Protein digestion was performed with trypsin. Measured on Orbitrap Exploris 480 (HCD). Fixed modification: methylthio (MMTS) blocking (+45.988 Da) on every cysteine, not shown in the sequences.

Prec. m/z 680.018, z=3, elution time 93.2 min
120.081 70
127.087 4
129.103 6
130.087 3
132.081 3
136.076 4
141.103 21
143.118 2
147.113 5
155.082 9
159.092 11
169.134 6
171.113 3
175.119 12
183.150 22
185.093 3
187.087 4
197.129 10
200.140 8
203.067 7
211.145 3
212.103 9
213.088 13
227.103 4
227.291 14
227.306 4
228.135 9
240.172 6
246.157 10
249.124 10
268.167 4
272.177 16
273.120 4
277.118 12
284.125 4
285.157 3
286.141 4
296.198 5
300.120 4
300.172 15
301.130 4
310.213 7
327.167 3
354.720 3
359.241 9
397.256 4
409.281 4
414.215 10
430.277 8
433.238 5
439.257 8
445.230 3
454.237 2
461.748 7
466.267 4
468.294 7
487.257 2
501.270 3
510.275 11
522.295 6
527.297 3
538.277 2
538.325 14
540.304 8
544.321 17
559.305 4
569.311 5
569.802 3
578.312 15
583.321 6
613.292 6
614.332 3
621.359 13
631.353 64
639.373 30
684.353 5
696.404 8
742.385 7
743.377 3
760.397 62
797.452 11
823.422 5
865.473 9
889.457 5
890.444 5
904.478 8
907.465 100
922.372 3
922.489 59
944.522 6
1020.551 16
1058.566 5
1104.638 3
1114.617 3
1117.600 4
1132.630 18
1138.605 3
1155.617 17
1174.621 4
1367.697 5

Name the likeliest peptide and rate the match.
#1 IWNLGSPDPNFTLDAHLK | 99%

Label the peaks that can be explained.
120.081 [imm. F] | 1155.617 [y10] | 272.177 [a2] | 578.312 [y10++] | 300.172 [b2] | 797.452 [y7] | 510.275 [b4-NH3] | 159.092 [imm. W] | 414.215 [b3] | 696.404 [y6] | 468.294 [y4] | 583.321 [y5] | 944.522 [y8] | 129.103 [y1-H2O] | 1058.566 [y9] | 1367.697 [y12] | 684.353 [y12++] | 147.113 [y1] | 569.311 [y10-H2O++] | 397.256 [y3] | 300.120 [internal SPD] | 285.157 [internal NLG] | 527.297 [b4] | 130.087 [y1-NH3] | 569.802 [y10-NH3++]

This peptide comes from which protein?
Coatomer subunit beta'-1 (At1g79990, Q9CAA0), residues 169 to 186; it is shared, with other genes numbering 3.